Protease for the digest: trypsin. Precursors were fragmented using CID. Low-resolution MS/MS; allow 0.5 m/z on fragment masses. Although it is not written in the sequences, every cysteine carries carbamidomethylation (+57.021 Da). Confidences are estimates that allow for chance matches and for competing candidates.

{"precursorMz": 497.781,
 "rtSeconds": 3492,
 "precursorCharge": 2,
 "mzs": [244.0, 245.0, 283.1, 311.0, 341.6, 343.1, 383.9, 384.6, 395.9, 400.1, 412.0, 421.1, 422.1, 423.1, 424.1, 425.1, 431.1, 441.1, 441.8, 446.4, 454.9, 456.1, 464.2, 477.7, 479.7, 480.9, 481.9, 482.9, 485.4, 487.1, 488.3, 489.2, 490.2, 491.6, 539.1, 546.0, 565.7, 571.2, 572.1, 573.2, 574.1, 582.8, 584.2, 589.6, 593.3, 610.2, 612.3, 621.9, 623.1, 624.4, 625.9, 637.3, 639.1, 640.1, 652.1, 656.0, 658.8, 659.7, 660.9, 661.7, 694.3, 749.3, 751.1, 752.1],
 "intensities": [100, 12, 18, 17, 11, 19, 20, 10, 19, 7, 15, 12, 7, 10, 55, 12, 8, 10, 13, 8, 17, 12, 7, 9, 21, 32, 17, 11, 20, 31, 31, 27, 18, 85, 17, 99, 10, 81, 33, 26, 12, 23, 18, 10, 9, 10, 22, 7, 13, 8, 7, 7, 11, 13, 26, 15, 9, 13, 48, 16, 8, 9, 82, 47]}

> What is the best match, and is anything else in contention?
[-17.0265]-QQALDLVPK, very likely, 90%

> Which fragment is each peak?
ion	m/z
y2	244.0
y3	343.1
y5	571.2
b3	311.0
b4	424.1
b5	539.1
a3	283.1
b4 isotope	425.1
y5 isotope	572.1

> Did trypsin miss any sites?
There are none.

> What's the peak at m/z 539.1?
m/z 539.1: b5, the first 5 residues (QQALD), charge 1+.

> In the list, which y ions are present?
y2, y3 and y5.